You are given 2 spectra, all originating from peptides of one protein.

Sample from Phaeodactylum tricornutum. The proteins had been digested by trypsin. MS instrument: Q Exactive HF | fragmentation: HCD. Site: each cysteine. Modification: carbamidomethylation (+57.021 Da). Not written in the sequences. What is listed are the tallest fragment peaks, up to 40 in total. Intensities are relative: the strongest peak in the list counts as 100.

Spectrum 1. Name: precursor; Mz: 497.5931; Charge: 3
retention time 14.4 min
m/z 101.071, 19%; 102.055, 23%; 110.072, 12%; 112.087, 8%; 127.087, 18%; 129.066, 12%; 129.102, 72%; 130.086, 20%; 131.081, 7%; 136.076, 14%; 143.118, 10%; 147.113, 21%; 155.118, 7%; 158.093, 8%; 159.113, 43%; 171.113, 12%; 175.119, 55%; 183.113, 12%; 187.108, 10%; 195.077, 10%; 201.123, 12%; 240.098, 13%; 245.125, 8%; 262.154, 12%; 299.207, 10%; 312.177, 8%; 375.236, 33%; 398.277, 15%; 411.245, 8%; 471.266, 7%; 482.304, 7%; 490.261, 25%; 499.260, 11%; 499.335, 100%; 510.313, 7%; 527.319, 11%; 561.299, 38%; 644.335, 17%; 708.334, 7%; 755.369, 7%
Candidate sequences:
* KAVVEQQM[Oxidation]ADLSR (99%)
Peaks accounted for:
m/z 101.071, 19% immonium Q; 102.055, 23% immonium E; 110.072, 12% unknown; 112.087, 8% immonium R-NH3; 127.087, 18% unknown; 129.066, 12% unknown; 129.102, 72% unknown; 130.086, 20% unknown; 131.081, 7% unknown; 136.076, 14% unknown; 143.118, 10% unknown; 147.113, 21% unknown; 155.118, 7% unknown; 158.093, 8% y1-NH3; 159.113, 43% unknown; 171.113, 12% unknown; 175.119, 55% y1; 183.113, 12% b2-NH3; 187.108, 10% unknown; 195.077, 10% unknown; 201.123, 12% unknown; 240.098, 13% unknown; 245.125, 8% y2-NH3; 262.154, 12% y2; 299.207, 10% b3; 312.177, 8% unknown; 375.236, 33% y3; 398.277, 15% b4; 411.245, 8% unknown; 471.266, 7% unknown; 482.304, 7% unknown; 490.261, 25% y4; 499.260, 11% unknown; 499.335, 100% unknown; 510.313, 7% unknown; 527.319, 11% b5; 561.299, 38% y5; 644.335, 17% y6-CH4SO; 708.334, 7% y6; 755.369, 7% unknown

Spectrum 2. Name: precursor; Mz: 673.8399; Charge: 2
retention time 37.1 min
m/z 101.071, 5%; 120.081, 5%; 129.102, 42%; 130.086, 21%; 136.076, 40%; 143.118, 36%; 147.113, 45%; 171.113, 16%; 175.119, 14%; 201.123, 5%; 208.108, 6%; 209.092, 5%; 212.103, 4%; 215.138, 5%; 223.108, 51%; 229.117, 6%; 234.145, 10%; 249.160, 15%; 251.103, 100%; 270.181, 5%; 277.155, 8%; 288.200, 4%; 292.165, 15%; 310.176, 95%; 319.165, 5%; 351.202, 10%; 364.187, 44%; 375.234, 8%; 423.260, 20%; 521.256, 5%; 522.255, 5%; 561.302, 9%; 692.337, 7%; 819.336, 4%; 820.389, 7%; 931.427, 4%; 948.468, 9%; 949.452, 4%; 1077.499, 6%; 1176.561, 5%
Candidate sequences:
* AVVEQQMADLSR (99%)
Peaks accounted for:
m/z 101.071, 5% immonium Q; 120.081, 5% unknown; 129.102, 42% unknown; 130.086, 21% unknown; 136.076, 40% unknown; 143.118, 36% a2; 147.113, 45% unknown; 171.113, 16% b2; 175.119, 14% y1; 201.123, 5% unknown; 208.108, 6% unknown; 209.092, 5% unknown; 212.103, 4% unknown; 215.138, 5% unknown; 223.108, 51% unknown; 229.117, 6% unknown; 234.145, 10% unknown; 249.160, 15% unknown; 251.103, 100% unknown; 270.181, 5% b3; 277.155, 8% unknown; 288.200, 4% unknown; 292.165, 15% unknown; 310.176, 95% unknown; 319.165, 5% unknown; 351.202, 10% unknown; 364.187, 44% unknown; 375.234, 8% y3; 423.260, 20% unknown; 521.256, 5% unknown; 522.255, 5% unknown; 561.302, 9% y5; 692.337, 7% y6; 819.336, 4% unknown; 820.389, 7% y7; 931.427, 4% y8-NH3; 948.468, 9% y8; 949.452, 4% unknown; 1077.499, 6% y9; 1176.561, 5% y10

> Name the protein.
S1 motif domain-containing protein (PHATRDRAFT_10847, B7FU58).

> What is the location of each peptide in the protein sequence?
KAVVEQQMADLSR (176-188), AVVEQQMADLSR (177-188).

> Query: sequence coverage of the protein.
13 of 284 residues (5%).